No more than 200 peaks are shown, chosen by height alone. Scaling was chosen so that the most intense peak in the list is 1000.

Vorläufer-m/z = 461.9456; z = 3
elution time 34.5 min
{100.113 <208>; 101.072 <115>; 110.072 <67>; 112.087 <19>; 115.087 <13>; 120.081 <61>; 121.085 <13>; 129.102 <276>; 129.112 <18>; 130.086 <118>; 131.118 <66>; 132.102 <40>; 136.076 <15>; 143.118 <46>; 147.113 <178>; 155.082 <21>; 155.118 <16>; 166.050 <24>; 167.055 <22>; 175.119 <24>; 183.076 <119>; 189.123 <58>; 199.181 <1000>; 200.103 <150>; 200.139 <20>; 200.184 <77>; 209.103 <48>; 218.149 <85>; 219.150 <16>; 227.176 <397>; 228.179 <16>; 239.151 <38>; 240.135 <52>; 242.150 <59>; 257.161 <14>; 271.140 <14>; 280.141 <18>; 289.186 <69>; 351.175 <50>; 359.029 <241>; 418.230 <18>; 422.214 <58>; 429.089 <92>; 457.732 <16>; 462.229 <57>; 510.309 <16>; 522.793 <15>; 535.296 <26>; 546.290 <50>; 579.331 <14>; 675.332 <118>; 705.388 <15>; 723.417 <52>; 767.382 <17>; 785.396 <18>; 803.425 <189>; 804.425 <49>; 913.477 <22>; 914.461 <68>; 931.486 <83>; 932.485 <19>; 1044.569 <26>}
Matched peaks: 147.113 y1 +K, 218.149 y2 +A, 289.186 y3 +A, 418.230 y4 +E, 546.290 y5 +Q, 675.332 y6 +E, 803.425 y7 +K, 931.486 y8 +Q, 1044.569 y9 +L, 522.793 y9²⁺, 579.331 y10²⁺ +L, 227.176 b2 +LL, 129.102 y1-H2O, 130.086 y1-NH3, 200.139 y2-H2O, 913.477 y8-H2O, 914.461 y8-NH3, 457.732 y8-NH3²⁺, 199.181 a2, 242.150 int(LQ), 257.161 int(QK), 101.072 Q immonium, 200.184 a2 13C, 228.179 b2 13C, 804.425 y7 13C, 932.485 y8 13C
Possible identities:
1. LLLLQKEQEAAK - 99%
PTMs: none; Chemical formula: C62H110N16O19; Explained intensity: 63%; Bond coverage: 10 of 11; Protein match: Peptide chain release factor 2 (prfB, A0ACD4BA32); Position in protein: 294-305; Observed mass: 1382.815 Da; Residues the ladder does not order: none

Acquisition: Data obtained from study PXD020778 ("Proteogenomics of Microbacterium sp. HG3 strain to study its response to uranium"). The sample was obtained from Microbacterium sp. Conditions of this sample: strain: HG3. Proteolysis: trypsin. Measured on Q Exactive HF.